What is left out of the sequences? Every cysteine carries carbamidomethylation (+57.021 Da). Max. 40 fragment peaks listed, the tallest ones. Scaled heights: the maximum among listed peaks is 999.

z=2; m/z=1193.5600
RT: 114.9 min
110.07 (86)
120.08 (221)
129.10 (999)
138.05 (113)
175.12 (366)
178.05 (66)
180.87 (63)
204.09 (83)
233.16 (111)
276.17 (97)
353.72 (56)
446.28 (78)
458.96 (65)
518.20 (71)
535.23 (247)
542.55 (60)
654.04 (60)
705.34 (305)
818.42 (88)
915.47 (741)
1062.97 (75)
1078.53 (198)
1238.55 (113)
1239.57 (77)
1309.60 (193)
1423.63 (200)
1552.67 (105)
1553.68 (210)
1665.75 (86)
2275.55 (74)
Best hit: IFKGCNIENACYPLGICAER as its M+1 isotope
ID confidence: 85%
Theoretical neutral mass: 2384.1075 Da; Matched intensity: 66%; Bond coverage: 13 of 19; Protein match: Cytidine deaminase (CDA, P32320); Location: 49-68; Observed mass: 2385.105 Da (M+1 peak)
Fragment assignments:
110.07 (86) [?]
120.08 (221) [immonium F]
129.10 (999) [?]
138.05 (113) [?]
175.12 (366) [y1]
178.05 (66) [?]
180.87 (63) [?]
204.09 (83) [?]
233.16 (111) [a2]
276.17 (97) [int(FK)]
353.72 (56) [?]
446.28 (78) [b4]
458.96 (65) [?]
518.20 (71) [y4-NH3]
535.23 (247) [y4]
542.55 (60) [?]
654.04 (60) [?]
705.34 (305) [y6]
818.42 (88) [y7]
915.47 (741) [y8]
1062.97 (75) [y18^2]
1078.53 (198) [y9]
1238.55 (113) [y10]
1239.57 (77) [?]
1309.60 (193) [y11]
1423.63 (200) [y12]
1552.67 (105) [y13]
1553.68 (210) [y13 13C]
1665.75 (86) [y14]
2275.55 (74) [?]

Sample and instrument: The material is from Homo sapiens. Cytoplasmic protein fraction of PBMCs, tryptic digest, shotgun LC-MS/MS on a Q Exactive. The sample: material: peripheral blood mononuclear cells; treatment: inflammatory stimulation plus dexamethasone; extract: cytoplasmic proteins. enzyme=trypsin. Fragmented using HCD.